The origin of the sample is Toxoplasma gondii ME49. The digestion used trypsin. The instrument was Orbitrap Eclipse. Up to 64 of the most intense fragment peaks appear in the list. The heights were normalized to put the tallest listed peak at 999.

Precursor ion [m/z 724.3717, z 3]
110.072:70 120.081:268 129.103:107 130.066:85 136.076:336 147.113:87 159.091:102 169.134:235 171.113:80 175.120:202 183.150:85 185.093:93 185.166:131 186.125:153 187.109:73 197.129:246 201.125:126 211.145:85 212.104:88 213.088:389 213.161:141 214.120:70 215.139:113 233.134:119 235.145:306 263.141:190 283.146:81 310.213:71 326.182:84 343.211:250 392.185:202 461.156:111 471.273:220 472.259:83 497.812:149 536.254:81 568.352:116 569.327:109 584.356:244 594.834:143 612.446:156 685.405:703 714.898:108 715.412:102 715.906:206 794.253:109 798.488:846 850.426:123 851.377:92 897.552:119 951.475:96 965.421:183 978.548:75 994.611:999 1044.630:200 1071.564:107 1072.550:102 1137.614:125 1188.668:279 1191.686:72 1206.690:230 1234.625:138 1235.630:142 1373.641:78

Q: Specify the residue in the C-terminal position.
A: Arginine, R.

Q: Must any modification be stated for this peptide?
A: Yes: carbamidomethylation on C5.

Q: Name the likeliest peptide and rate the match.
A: {"VYELC(+57.02)WNPDPVITLQPAR": "high, 99%"}

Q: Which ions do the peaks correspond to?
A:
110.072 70 none
120.081 268 none
129.103 107 none
130.066 85 none
136.076 336 immonium Y
147.113 87 none
159.091 102 immonium W
169.134 235 internal PV-CO
171.113 80 none
175.120 202 y(1)
183.150 85 none
185.093 93 internal PD-CO
185.166 131 internal VI-CO
186.125 153 none
187.109 73 none
197.129 246 internal PV
201.125 126 none
211.145 85 none
212.104 88 internal NP
213.088 389 internal PD
213.161 141 internal VI
214.120 70 none
215.139 113 internal IT
233.134 119 none
235.145 306 a(2)
263.141 190 b(2)
283.146 81 none
310.213 71 internal PVI
326.182 84 y(3)-NH3
343.211 250 y(3)
392.185 202 b(3)
461.156 111 none
471.273 220 y(4)
472.259 83 none
497.812 149 y(9)++
536.254 81 none
568.352 116 none
569.327 109 none
584.356 244 y(5)
594.834 143 none
612.446 156 none
685.405 703 y(6)
714.898 108 none
715.412 102 none
715.906 206 none
794.253 109 none
798.488 846 y(7)
850.426 123 none
851.377 92 b(6)
897.552 119 y(8)
951.475 96 none
965.421 183 b(7)
978.548 75 none
994.611 999 y(9)
1044.630 200 none
1071.564 107 none
1072.550 102 none
1137.614 125 none
1188.668 279 y(11)-H2O
1191.686 72 none
1206.690 230 y(11)
1234.625 138 none
1235.630 142 none
1373.641 78 b(11)

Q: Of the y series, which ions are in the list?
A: y1, y3, y4, y5, y6, y7, y8, y9 and y11.

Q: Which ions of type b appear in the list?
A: b2, b3, b6, b7 and b11.

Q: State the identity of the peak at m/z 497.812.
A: The peak at m/z 497.812 is assigned to y(9)++, which represents the last 9 residues (PVITLQPAR), charge 2+.

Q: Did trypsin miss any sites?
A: It has none.